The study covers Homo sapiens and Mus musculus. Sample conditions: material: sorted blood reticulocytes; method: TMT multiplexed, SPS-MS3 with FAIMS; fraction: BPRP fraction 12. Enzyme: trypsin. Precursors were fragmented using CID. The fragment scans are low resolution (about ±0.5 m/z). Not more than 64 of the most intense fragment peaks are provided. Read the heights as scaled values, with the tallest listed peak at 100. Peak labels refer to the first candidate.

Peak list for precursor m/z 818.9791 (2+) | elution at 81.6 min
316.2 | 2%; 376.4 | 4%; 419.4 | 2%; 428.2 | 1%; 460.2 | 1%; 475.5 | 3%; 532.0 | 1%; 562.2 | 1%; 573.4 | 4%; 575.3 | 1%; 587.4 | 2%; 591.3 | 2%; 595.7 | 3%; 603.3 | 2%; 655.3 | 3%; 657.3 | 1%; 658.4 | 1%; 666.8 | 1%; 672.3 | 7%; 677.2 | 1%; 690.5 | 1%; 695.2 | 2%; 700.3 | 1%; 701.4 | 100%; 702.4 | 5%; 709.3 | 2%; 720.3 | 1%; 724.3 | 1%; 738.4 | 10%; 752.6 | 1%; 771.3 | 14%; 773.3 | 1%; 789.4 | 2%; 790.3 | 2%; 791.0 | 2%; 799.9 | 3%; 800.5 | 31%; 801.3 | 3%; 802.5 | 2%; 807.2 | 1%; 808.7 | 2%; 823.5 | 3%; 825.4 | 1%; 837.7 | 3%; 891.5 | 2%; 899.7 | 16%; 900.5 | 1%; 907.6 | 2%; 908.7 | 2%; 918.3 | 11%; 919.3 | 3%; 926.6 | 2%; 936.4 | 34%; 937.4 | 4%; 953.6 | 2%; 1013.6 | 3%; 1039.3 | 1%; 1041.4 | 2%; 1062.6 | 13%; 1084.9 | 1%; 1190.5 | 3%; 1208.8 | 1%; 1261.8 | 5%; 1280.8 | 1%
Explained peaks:
- 376.4: y1
- 475.5: y2
- 701.4: y4
- 800.5: y5
- 899.7: y6
- 1062.6: y7
- 738.4: b6
- 837.7: b7
- 936.4: b8
- 1261.8: b11
- 918.3: b8-H2O
- 419.4: a4
- 702.4: y4 isotope
- 801.3: y5 isotope
- 919.3: b8-H2O isotope
- 937.4: b8 isotope
Potential peptides:
1. FSVLQYVVPEVK[+229.1629] (high, 99%)
Modifications: a TMT 6/10/11-plex tag on K12
Chemical formula: C76[13C]4H126N15[15N]O20
Explained intensity: 71%
Bond coverage: 6 of 11
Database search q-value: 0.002
Taxon: Mus musculus